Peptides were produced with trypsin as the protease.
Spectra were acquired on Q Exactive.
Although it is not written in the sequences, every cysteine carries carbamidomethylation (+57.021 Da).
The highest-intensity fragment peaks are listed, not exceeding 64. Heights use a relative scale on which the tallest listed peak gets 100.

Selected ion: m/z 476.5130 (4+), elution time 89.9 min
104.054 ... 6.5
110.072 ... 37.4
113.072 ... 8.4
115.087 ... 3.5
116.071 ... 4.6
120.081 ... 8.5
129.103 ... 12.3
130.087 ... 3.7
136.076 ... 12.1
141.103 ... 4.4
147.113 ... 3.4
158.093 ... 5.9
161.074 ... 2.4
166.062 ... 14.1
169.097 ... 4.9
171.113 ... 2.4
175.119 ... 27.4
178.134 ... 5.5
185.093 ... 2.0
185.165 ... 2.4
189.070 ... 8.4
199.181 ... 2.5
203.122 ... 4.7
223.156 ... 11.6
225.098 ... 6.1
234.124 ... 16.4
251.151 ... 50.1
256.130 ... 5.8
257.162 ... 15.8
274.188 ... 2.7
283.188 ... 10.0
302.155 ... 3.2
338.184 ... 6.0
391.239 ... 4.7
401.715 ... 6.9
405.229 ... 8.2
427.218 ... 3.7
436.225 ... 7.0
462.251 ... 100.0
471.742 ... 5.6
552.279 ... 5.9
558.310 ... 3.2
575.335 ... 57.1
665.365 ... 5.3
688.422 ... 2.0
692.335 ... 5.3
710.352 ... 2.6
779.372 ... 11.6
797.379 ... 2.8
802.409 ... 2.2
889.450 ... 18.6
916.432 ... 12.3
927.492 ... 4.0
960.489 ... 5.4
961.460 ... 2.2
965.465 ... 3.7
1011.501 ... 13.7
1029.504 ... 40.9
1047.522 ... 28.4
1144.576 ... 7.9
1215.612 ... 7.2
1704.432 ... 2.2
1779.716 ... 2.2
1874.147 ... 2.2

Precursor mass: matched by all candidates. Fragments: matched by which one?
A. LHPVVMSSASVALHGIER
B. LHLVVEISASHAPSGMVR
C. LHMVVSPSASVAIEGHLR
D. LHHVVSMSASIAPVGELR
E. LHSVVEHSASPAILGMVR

Option E: LHSVVEHSASPAILGMVR. Looking at matched b and y ions, we get 2 for A, 5 for B, 2 for C, 2 for D and 15 for E.

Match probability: 0.99
Peaks accounted for: 462.251 y4, 575.335 y5, 251.151 b2, 1029.504 b10-18, 110.072 imm. H, 1047.522 b10, 175.119 y1, 889.450 b8, 257.162 y2-17, 223.156 a2, 189.070 int. GM, 405.229 y3, 1144.576 b11, 1215.612 b12, 436.225 b8-18^2, 401.715 b7^2, 104.054 imm. M, 225.098 int. HS, 338.184 b3, 158.093 y1-17, 256.130 int. ASP, 471.742 b9-18^2, 960.489 b9, 665.365 b6, 169.097 int. PA, 141.103 int. PA-28, 302.155 int. LGM, 558.310 y5-17, 274.188 y2, 171.113 int. LG, 161.074 int. GM-28, 688.422 y6, 185.093 int. SP